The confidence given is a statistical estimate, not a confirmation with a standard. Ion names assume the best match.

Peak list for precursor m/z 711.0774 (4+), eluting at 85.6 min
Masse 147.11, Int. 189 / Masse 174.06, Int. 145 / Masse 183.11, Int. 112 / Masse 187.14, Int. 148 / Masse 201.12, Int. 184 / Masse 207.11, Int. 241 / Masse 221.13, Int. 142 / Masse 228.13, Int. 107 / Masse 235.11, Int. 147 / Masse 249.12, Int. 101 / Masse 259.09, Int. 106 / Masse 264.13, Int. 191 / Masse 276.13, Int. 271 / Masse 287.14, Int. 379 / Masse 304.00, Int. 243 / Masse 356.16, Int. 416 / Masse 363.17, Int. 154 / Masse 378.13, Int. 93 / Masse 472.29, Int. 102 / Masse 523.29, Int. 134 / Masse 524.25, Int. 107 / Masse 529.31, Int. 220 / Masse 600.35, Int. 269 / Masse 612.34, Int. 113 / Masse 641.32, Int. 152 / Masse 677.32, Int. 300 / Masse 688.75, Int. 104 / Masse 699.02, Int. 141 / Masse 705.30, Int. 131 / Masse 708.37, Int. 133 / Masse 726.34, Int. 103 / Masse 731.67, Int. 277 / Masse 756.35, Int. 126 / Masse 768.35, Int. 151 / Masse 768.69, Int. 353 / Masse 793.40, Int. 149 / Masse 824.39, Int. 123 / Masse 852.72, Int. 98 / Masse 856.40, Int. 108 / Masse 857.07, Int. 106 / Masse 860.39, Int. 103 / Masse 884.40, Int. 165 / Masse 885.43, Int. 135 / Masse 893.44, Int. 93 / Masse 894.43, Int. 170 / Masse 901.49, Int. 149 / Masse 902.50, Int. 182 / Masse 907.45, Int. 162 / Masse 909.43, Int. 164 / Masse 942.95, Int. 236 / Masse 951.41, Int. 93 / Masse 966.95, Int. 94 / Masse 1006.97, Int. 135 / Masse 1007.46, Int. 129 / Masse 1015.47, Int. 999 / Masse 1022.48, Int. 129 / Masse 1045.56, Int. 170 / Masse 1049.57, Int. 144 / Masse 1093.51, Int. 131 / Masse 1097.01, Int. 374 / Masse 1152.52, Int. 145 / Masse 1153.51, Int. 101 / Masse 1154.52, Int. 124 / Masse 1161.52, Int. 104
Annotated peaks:
- 147.11: y1 +K
- 641.32: y5
- 756.35: y6 +D
- 884.40: y7 +Q
- 966.95: y16^2
- 1015.47: y17^2 +P
- 677.32: y17^3
- 1097.01: y18^2 +Y
- 731.67: y18^3
- 174.06: b1 +(ac)-M
- 287.14: b2 +L
- 1152.52: y19-NH3^2
- 356.16: b3-H2O
- 363.17: internal SFQ
Candidate: (ac)-MLSFQYPDVYRDETAVQDYHGHK
Reliability: 90%
Modified residues: acetylation on the N-terminus | Precursor mass error: -2.1 ppm | Matched intensity: 35% | Backbone bonds with an ion: 9 of 22 | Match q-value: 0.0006 | Protein's organism: Bos taurus | Measured neutral mass: 2840.280 Da | Residues the ladder does not order: S3-Q5, D8-V16, Y19-H22

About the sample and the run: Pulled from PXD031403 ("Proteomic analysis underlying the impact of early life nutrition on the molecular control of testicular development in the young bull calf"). The material is from Bos taurus. The sample: material: testes parenchyma. Protease: trypsin. Instrument and fragmentation method: Q Exactive, HCD.